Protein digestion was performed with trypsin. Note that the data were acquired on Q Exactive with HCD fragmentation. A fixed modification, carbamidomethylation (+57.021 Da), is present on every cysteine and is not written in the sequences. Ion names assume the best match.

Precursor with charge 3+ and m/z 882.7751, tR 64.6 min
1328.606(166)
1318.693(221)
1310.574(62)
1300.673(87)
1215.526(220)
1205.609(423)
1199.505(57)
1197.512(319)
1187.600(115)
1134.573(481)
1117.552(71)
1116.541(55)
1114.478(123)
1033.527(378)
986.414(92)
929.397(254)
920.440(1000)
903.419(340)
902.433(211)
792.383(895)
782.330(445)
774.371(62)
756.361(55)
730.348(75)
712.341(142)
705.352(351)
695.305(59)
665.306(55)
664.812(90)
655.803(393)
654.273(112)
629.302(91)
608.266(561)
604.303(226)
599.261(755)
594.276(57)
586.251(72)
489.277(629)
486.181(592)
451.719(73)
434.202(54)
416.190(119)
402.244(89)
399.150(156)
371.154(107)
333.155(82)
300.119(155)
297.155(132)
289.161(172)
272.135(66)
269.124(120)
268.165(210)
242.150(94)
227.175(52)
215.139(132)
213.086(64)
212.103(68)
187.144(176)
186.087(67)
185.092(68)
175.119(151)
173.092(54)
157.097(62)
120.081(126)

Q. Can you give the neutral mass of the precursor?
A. 2645.303 Da = 3 × (m/z − 1.00728).

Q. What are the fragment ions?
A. 175.119 y1 | 289.161 y2 | 402.244 y3 | 489.277 y4 | 604.303 y5 | 705.352 y6 | 792.383 y7 | 920.440 y8 | 1033.527 y9 | 1134.573 y10 | 1205.609 y11 | 1318.693 y12 | 185.092 b2 | 300.119 b3 | 371.154 b4 | 486.181 b5 | 654.273 b7 | 782.330 b8 | 929.397 b9 | 986.414 b10 | 1114.478 b11 | 1215.526 b12 | 1328.606 b13 | 272.135 y2-17 | 774.371 y7-18 | 902.433 y8-18 | 903.419 y8-17 | 451.719 y8-18^2 | 1117.552 y10-17 | 1187.600 y11-18 | 1300.673 y12-18 | 1197.512 b12-18 | 157.097 a2 | 173.092 internal AT | 186.087 internal GQ | 187.144 internal TL-28 | 213.086 internal PD | 215.139 internal TL | 227.175 internal LL | 242.150 internal LQ | 297.155 internal PAQ | 333.155 internal QFG | 399.150 internal PDAD | 434.202 internal FGQT | 629.302 internal PAQFGQ | 120.081 immonium F

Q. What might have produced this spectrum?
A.
1) SPDADPAQFGQTLLATLQSTDSLNR	99%